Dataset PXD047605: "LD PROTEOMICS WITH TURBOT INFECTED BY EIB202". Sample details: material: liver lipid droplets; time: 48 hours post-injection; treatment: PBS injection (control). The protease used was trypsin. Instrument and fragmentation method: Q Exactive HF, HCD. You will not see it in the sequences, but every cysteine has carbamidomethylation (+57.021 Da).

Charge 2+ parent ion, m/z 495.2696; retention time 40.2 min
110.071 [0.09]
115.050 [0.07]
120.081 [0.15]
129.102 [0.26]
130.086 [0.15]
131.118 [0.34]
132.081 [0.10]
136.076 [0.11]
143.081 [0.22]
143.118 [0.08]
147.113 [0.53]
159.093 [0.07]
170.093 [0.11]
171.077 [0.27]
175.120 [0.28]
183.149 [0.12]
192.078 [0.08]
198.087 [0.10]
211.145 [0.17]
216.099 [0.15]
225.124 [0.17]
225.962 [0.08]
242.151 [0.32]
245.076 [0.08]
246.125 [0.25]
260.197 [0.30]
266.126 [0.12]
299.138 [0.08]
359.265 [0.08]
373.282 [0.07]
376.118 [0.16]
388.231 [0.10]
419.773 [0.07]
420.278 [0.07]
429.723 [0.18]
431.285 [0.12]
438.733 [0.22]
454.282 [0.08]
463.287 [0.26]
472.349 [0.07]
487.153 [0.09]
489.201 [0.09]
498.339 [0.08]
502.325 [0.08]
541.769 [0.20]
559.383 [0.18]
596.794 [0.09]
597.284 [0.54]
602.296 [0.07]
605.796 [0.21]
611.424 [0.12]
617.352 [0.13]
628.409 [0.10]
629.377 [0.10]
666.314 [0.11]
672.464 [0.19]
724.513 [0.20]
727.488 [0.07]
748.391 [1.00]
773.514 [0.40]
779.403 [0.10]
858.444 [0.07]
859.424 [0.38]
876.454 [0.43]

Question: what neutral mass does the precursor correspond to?
Taking the proton mass 1.00728 off the m/z and then multiplying by 2 gives 988.525 Da.

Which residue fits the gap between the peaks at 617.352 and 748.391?
Difference 131.039, in line with methionine (M) (residue mass 131.040).

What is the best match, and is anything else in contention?
IQMDELLK
Chance of being right: 0.99

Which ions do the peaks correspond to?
{"129.102": "y(1)-H2O+", "130.086": "y(1)-NH3+", "147.113": "y(1)+", "225.124": "b(2)-NH3+", "242.151": "b(2)+", "260.197": "y(2)+", "373.282": "y(3)+", "376.118": "int(MDE)", "429.723": "y(7)-H2O++", "438.733": "y(7)++", "489.201": "int(MDEL)", "502.325": "y(4)+", "617.352": "y(5)+", "748.391": "y(6)+", "858.444": "y(7)-H2O+", "859.424": "y(7)-NH3+", "876.454": "y(7)+"}